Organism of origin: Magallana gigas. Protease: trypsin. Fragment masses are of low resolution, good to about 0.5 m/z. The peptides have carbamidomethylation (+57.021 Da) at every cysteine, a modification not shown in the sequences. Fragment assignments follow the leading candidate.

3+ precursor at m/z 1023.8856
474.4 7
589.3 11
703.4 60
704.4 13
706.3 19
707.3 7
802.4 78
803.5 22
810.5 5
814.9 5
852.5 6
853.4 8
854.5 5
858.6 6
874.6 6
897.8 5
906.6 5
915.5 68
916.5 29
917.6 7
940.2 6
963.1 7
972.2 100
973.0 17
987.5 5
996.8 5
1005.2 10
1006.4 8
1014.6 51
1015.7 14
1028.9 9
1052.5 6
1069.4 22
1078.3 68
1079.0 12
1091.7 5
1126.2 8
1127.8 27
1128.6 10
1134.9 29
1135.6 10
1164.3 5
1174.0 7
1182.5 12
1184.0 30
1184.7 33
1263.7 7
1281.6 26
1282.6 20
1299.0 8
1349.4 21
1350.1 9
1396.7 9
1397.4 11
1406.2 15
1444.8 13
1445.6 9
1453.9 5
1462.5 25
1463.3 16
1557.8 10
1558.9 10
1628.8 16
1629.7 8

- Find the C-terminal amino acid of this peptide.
  Lysine [K].

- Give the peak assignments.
  474.4 is y4 | 589.3 is y5 +D | 703.4 is y6 +N | 802.4 is y7 +V | 915.5 is y8 +L | 1014.6 is y9 +V | 1127.8 is y10 +L | 1397.4 is y25++ | 706.3 is b6 | 853.4 is b7 +F | 1069.4 is b9 +SE | 1182.5 is b10 +L | 1281.6 is b11 +V | 1557.8 is b13 +YL | 1628.8 is b14 +A | 814.9 is b14++ | 858.6 is b15++ +S | 972.2 is b17++ +NL | 1028.9 is b18++ +L | 1078.3 is b19++ +V | 1134.9 is b20++ +L | 1184.0 is b21++ +V | 1349.4 is b24++ +NDT | 1462.5 is b26++ +II | 1052.5 is b9-NH3 | 1263.7 is b11-H2O | 906.6 is b16-H2O++ | 963.1 is b17-H2O++ | 1396.7 is b25-H2O++ | 704.4 is y6 isotope | 707.3 is b6 isotope | 803.5 is y7 isotope | 854.5 is b7 isotope | 916.5 is y8 isotope | 1015.7 is y9 isotope | 1128.6 is y10 isotope | 1282.6 is b11 isotope | 1558.9 is b13 isotope | 1629.7 is b14 isotope

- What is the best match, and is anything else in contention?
  FEDSQVFSELVYLASNLLVLVNDTIIK [99%]

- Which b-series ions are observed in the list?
  b6, b7, b9, b10, b11, b13, b14, b15, b17, b18, b19, b20, b21, b24 and b26.